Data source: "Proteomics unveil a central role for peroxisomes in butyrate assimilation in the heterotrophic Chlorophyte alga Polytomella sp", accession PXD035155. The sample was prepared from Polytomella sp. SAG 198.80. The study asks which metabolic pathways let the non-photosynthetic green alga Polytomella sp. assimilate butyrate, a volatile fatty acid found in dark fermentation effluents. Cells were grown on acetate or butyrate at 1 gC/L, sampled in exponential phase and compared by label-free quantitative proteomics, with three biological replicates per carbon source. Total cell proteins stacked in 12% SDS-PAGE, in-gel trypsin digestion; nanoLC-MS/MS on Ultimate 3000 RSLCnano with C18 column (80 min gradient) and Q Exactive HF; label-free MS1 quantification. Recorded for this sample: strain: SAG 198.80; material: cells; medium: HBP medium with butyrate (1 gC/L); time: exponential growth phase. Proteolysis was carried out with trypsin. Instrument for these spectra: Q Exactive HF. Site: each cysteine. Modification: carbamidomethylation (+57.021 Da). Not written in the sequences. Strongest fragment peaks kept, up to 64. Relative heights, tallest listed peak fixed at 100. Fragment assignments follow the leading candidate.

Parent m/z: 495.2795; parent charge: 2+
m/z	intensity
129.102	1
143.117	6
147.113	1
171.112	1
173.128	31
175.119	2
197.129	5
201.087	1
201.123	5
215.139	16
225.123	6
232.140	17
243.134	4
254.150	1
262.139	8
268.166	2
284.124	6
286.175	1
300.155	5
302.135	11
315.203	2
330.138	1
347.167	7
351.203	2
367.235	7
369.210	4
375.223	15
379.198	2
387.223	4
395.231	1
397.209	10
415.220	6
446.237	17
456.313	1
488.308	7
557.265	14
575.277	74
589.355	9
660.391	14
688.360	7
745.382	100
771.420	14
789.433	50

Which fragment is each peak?
147.113 = y1 +K; 262.139 = y2 +D; 375.223 = y3 +I; 488.308 = y4 +I; 589.355 = y5 +T; 660.391 = y6 +A; 789.433 = y7 +E; 201.123 = b2 +SI; 129.102 = y1-18; 286.175 = y5-18^2; 771.420 = y7-18; 173.128 = a2; 284.124 = int. EAT-18; 302.135 = int. EAT; 415.220 = int. IEAT

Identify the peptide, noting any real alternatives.
SIEATIIDK [0.99]

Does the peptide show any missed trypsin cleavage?
No missed cleavages.